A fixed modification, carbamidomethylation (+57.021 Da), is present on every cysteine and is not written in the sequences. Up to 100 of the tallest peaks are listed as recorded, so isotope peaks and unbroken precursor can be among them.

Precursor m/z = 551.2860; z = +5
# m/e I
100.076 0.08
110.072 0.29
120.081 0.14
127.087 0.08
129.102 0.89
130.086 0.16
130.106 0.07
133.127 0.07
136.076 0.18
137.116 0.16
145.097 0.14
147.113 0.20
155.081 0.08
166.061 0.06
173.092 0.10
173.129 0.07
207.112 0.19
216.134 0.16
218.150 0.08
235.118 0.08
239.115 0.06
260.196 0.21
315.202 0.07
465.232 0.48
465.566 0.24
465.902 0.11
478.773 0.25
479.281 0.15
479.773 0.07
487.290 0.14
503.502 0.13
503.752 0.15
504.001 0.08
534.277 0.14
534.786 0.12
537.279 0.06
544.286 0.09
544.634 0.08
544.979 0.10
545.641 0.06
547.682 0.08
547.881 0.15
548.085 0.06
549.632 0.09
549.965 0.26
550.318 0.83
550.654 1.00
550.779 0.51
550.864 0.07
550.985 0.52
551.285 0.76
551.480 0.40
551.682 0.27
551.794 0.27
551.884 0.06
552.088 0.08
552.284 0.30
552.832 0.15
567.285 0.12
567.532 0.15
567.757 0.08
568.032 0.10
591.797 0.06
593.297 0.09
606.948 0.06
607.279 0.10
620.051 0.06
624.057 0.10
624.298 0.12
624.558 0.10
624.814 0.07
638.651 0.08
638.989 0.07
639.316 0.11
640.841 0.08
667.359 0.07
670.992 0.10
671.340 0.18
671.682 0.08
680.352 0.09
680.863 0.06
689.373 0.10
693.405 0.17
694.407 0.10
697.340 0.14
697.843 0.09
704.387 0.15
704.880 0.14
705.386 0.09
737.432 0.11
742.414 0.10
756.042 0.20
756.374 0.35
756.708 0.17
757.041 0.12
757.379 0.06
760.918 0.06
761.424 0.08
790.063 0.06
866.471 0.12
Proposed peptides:
1. ATSKVPSAPHFVHPNDHANREAELK (0.99)
Chemical formula: C120H186N38O37
Monoisotopic mass: 2751.3841 Da
Mass error: +3.4 ppm
Backbone bonds with an ion: 9 of 24
From protein: Guanine nucleotide-binding protein-like 3-like protein (GNL3L, Q9NVN8)
Residues: 36-60
Organism: Homo sapiens
Measured neutral mass: 2751.394 Da
Residues the ladder does not order: A1-T2, S3-V5, P6-A8, H10-H13, P14-N15, H17-E23
Peak annotations: 129.102 (y1-H2O), 551.285 (precursor⁵⁺), 465.232 (y12³⁺), 756.374 (y20³⁺ isotope), 110.072 (Imm-H), 465.566 (y12³⁺ isotope), 260.196 (y2), 147.113 (y1), 756.042 (y20³⁺), 756.708 (y20³⁺ 2nd isotope), 130.086 (y1-NH3), 547.881 (precursor-NH3⁵⁺), 120.081 (Imm-F), 145.097 (a2), 487.290 (b5), 697.340 (y12²⁺), 534.277 (y9²⁺), 757.041 (y20³⁺ 3rd isotope), 465.902 (y12³⁺ 2nd isotope), 670.992 (y17³⁺), 742.414 (b8), 173.092 (b2), 697.843 (y12²⁺ isotope), 680.352 (b13²⁺), 547.682 (precursor-H2O⁵⁺), 638.651 (y16³⁺), 155.081 (b2-H2O), 638.989 (y16³⁺ isotope), 130.106 (y1-H2O isotope), 315.202 (int(SKV)), 548.085 (precursor-NH3⁵⁺ isotope), 591.797 (y10²⁺)

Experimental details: The specimen is from Homo sapiens. Conditions of this sample: extract: whole proteome; method: triplex SILAC (light/medium/heavy), basic reversed-phase fractionation, Q Exactive; silac mix: light DMSO, medium lenalidomide 1 uM, heavy lenalidomide 10 uM; fraction: 01. Cleaved with trypsin. MS/MS fragmentation: HCD.